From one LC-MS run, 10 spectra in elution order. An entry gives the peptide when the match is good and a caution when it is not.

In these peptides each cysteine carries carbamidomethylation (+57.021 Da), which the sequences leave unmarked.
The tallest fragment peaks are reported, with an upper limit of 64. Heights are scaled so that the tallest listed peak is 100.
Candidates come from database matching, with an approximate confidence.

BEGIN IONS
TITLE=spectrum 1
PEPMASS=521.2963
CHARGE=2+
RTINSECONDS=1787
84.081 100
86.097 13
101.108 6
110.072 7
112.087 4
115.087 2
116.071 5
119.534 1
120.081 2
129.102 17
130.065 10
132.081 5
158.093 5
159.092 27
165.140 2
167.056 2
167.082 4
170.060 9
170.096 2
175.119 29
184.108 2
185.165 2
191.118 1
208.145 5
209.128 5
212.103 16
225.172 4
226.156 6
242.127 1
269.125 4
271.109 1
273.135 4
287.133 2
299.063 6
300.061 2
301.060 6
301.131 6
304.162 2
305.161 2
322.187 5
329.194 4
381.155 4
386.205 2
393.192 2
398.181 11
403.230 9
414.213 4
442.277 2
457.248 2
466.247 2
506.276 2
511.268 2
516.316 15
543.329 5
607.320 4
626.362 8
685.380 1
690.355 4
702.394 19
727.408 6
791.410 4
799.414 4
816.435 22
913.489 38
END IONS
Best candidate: KPNWLVER (firm, 99%)
Monoisotopic mass: 1040.5767 Da
Bonds covered: 7 of 7
Measured neutral mass: 1040.578 Da
Labelled peaks:
ion	m/z
imm K-NH3	84.081
imm L/I	86.097
a1	101.108
imm R-NH3	112.087
y1-NH3	158.093
imm W	159.092
y1	175.119
PN-CO internal	184.108
b2-H2O	208.145
b2-NH3	209.128
PN internal	212.103
b2	226.156
NW-CO internal	273.135
y2-NH3	287.133
NW internal	301.131
y2	304.162
b3-H2O	322.187
y3-NH3	386.205
PNW internal	398.181
y3	403.230
NWL internal	414.213
y7++	457.248
PNWL internal	511.268
y4	516.316
y5	702.394
y6-NH3	799.414
y6	816.435
y7	913.489

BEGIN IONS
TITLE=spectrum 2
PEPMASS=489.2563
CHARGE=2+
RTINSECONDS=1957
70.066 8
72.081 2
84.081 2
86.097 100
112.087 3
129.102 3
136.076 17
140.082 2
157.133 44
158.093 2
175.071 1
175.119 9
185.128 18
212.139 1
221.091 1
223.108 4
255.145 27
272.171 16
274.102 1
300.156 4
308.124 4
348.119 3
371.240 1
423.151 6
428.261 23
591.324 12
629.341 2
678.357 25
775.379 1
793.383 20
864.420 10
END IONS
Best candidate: LADSYGVPR (firm, 99%)
Monoisotopic mass: 976.4978 Da
Bonds covered: 8 of 8
Measured neutral mass: 976.498 Da
Labelled peaks:
ion	m/z
imm P	70.066
imm V	72.081
imm L/I	86.097
imm R-NH3	112.087
imm Y	136.076
a2	157.133
y1-NH3	158.093
y1	175.119
b2	185.128
YG internal	221.091
y2-NH3	255.145
y2	272.171
ADS internal	274.102
b3	300.156
SYG internal	308.124
y3	371.240
DSYG internal	423.151
y4	428.261
y5	591.324
y6	678.357
y7-H2O	775.379
y7	793.383
y8	864.420

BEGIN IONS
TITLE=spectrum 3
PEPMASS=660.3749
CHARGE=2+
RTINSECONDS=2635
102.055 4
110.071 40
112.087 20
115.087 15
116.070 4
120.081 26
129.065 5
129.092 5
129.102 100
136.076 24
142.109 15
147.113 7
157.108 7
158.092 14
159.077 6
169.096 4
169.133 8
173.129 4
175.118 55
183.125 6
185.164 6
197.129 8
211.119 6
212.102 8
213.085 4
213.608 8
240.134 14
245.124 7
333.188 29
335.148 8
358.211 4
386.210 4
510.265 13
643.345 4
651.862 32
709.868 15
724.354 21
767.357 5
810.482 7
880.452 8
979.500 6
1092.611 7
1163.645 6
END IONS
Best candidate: RALVIGAETFSR (firm, 99%)
Monoisotopic mass: 1318.7357 Da
Bonds covered: 6 of 11
Measured neutral mass: 1318.735 Da
Labelled peaks:
ion	m/z
imm E	102.055
imm R-NH3	112.087
imm F	120.081
y1-H2O	157.108
y1-NH3	158.092
y1	175.118
b2-NH3	211.119
y2-NH3	245.124
y4	510.265
parent-NH3++	651.862
y7	767.357
b8	810.482
y8	880.452
y10	1092.611
y11	1163.645

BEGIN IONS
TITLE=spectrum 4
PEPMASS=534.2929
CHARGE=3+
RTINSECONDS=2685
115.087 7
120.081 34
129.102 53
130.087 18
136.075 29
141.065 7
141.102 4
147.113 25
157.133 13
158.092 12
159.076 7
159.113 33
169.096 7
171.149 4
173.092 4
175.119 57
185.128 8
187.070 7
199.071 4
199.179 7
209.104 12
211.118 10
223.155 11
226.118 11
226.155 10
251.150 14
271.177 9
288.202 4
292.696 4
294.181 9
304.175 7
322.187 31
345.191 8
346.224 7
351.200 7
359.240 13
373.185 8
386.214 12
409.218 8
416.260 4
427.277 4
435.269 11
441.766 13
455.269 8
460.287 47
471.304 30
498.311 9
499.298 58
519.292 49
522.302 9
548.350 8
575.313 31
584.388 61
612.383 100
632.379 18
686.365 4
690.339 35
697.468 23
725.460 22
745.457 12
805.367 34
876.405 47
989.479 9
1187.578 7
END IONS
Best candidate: ARGTILIADDDTAIR (firm, 99%)
Monoisotopic mass: 1599.8580 Da
Bonds covered: 11 of 14
Source protein: DNA-binding transcriptional regulator NtrC (ntrC, A0A1I7NWL1)
Measured neutral mass: 1599.857 Da
Labelled peaks:
ion	m/z
GT-H2O internal	141.065
IA-CO internal	157.133
y1-NH3	158.092
GT internal	159.076
TA internal	173.092
y1	175.119
IA internal	185.128
AD internal	187.070
b2-NH3	211.118
y2-NH3	271.177
y2	288.202
y3	359.240
b4	386.214
y4	460.287
a5	471.304
b5	499.298
y5	575.313
a6	584.388
b6	612.383
y6	690.339
a7	697.468
b7	725.460
y7	805.367
y8	876.405
y9	989.479

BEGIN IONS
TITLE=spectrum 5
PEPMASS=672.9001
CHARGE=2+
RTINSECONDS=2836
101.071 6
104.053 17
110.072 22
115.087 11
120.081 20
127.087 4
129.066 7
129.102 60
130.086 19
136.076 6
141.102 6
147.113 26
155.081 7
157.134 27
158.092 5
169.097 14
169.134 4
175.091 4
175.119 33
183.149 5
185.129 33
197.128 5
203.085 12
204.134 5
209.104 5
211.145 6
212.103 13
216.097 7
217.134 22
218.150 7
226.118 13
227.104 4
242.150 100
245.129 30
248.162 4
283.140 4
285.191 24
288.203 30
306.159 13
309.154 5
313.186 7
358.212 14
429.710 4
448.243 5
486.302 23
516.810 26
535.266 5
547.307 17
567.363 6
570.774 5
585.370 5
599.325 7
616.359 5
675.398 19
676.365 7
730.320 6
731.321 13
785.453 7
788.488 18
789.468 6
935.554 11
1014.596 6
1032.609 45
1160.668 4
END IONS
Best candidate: LAGAPFLKVEATK (firm, 99%)
Monoisotopic mass: 1343.7813 Da
Bonds covered: 11 of 12
Measured neutral mass: 1343.786 Da
Labelled peaks:
ion	m/z
AG-CO internal	101.071
imm F	120.081
AG internal	129.066
y1-H2O	129.102
y1-NH3	130.086
AP-CO internal	141.102
y1	147.113
a2	157.134
AP internal	169.097
b2	185.129
PF-CO internal	217.134
GAP internal	226.118
b3	242.150
PF internal	245.129
y2	248.162
a4	285.191
b4	313.186
PFL internal	358.212
y4	448.243
y9++	516.810
y5	547.307
y12++	616.359
y6	675.398
y7	788.488
y8	935.554
y9-H2O	1014.596
y9	1032.609
y11	1160.668

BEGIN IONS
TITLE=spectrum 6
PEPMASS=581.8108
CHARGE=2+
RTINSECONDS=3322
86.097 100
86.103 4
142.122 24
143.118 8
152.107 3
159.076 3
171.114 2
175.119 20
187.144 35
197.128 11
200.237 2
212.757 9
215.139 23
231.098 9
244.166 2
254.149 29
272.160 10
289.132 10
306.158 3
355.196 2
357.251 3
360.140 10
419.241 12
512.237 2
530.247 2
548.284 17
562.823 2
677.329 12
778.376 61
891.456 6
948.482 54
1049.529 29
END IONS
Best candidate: ITGITEEIMR (firm, 99%)
Monoisotopic mass: 1161.6064 Da
Bonds covered: 9 of 9
Measured neutral mass: 1161.607 Da
Labelled peaks:
ion	m/z
imm L/I	86.097
GI-CO internal	143.118
TG internal	159.076
GI internal	171.114
y1	175.119
a2	187.144
b2-H2O	197.128
b2	215.139
TE internal	231.098
a3	244.166
b3-H2O	254.149
b3	272.160
y2-NH3	289.132
y2	306.158
TEE internal	360.140
y3	419.241
y4	548.284
y5	677.329
y6	778.376
y7	891.456
y8	948.482
y9	1049.529

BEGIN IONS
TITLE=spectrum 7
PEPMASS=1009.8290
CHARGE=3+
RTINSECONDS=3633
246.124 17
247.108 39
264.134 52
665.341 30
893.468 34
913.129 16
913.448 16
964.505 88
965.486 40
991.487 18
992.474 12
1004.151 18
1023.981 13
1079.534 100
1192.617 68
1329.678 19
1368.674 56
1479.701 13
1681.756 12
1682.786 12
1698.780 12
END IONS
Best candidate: QYPIEDYRNFGIMAHIDAGKTTTTER (tentative, 60%); another sequence or form (tentative, 40%)
Measured neutral mass: 3026.465 Da
Labelled peaks:
ion	m/z
a2	264.134
y12++	665.341
y8	893.468
y9	964.505
parent-NH3+++	1004.151
b17-NH3++	1023.981
y10	1079.534
y11	1192.617
y12	1329.678
y24++	1368.674
b12-NH3	1479.701
b14-NH3	1681.756
b14	1698.780

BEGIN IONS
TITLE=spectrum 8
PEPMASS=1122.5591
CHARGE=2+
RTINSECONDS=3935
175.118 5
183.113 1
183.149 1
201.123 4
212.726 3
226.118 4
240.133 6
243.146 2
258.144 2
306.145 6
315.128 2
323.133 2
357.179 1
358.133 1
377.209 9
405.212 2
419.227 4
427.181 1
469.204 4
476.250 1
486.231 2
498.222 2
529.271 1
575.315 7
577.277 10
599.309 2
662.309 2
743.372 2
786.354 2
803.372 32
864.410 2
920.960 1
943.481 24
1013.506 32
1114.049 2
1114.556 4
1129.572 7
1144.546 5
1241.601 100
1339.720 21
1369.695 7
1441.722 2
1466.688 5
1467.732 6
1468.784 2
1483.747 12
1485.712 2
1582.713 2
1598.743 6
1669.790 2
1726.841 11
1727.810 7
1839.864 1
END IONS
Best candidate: VTGFLGADNKPMPIPEAEAMR (firm, 99%)
Monoisotopic mass: 2243.1079 Da
Bonds covered: 14 of 20
Source protein: Transcription termination/antitermination protein NusG (nusG, A0A1I7NDA0)
Measured neutral mass: 2243.104 Da
Labelled peaks:
ion	m/z
y1	175.118
b2-H2O	183.113
b2	201.123
b3-H2O	240.133
NK internal	243.146
b3	258.144
TGF internal	306.145
GADN internal	358.133
b4	405.212
TGFL internal	419.227
PEAE internal	427.181
PEAEA internal	498.222
b6	575.315
y5	577.277
b8-H2O	743.372
y7-NH3	786.354
y7	803.372
y9	1013.506
parent-NH3++	1114.049
parent-NH3++ iso1	1114.556
y10	1144.546
y11	1241.601
y12	1369.695
y13-NH3	1466.688
y13	1483.747
y14	1598.743
y15	1669.790
y16	1726.841

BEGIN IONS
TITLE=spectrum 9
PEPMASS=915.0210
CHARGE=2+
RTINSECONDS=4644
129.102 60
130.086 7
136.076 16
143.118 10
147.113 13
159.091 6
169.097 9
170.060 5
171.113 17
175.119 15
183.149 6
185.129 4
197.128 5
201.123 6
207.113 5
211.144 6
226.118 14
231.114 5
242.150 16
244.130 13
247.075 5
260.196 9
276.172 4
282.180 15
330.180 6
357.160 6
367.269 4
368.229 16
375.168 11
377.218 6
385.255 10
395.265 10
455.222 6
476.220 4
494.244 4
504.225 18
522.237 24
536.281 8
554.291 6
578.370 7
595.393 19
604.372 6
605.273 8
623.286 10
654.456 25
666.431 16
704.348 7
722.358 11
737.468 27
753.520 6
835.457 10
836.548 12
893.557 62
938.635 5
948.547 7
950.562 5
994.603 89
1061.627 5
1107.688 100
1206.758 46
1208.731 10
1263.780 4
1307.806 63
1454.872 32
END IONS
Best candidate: MDKFTVLTGVAAPLPIR (firm, 99%)
Monoisotopic mass: 1828.0281 Da
Bonds covered: 12 of 16
Measured neutral mass: 1828.027 Da
Labelled peaks:
ion	m/z
VA-CO internal	143.118
AP internal	169.097
VA internal	171.113
y1	175.119
PL-CO internal	183.149
TV internal	201.123
PL internal	211.144
VAA internal	242.150
DK internal	244.130
b2	247.075
KF internal	276.172
APL internal	282.180
b3-H2O	357.160
y3-NH3	368.229
b3	375.168
KFT internal	377.218
y3	385.255
a4	494.244
b4-H2O	504.225
b4	522.237
y5-NH3	578.370
y5	595.393
b5-H2O	605.273
b5	623.286
y6	666.431
b6-H2O	704.348
b6	722.358
y7	737.468
y9	893.557
y10	994.603
y11	1107.688
y12	1206.758
y13	1307.806
y14	1454.872

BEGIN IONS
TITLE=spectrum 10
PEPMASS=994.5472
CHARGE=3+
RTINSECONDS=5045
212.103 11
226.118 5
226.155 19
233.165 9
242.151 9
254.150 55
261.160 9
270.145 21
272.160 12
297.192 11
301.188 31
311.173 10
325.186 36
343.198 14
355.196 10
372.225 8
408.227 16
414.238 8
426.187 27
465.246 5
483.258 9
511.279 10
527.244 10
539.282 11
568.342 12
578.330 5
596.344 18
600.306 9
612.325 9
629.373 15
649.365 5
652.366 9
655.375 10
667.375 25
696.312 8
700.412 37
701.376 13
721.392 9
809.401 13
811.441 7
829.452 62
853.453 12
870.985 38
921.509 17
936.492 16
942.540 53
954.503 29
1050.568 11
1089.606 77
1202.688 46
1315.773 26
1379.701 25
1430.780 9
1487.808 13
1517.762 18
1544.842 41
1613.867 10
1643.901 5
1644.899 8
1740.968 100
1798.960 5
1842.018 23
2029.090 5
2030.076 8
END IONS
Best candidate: TSVPGVATGLAWTPVGGDILFIEATRAPGK (good, 90%)
Monoisotopic mass: 2980.6022 Da
Bonds covered: 15 of 29
Source protein: Lon protease (lon, N0B9R5)
Measured neutral mass: 2980.620 Da
Labelled peaks:
ion	m/z
APG internal	226.118
LF-CO internal	233.165
GLA internal	242.151
VPG internal	254.150
LF internal	261.160
b3-H2O	270.145
VAT internal	272.160
y3	301.188
PVGG internal	311.173
PGVA internal	325.186
ATGL internal	343.198
y4-NH3	355.196
y4	372.225
PGVATG internal	483.258
PVGGDI internal	539.282
y6	629.373
y7	700.412
y8-H2O	811.441
y8	829.452
y17++	870.985
y18++	921.509
y9	942.540
y10	1089.606
y11	1202.688
y12	1315.773
y13	1430.780
y14	1487.808
y15	1544.842
y16	1643.901
y16 iso1	1644.899
y17	1740.968
y18	1842.018

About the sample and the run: Sample source (organism): Hyphomicrobium sp. MC8b. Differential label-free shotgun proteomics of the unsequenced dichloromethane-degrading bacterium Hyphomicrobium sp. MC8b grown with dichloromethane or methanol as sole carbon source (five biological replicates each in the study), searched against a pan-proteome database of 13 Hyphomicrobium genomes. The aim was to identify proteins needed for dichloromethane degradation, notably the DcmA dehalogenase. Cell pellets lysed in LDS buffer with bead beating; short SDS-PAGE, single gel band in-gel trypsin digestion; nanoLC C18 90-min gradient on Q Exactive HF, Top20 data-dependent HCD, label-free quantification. Sample details: strain: MC8b; material: cells; medium: mineral minimal medium; time: exponential phase; genome: PRJEB40967. Cleaved with trypsin. Measurements were performed with Q Exactive HF as the instrument.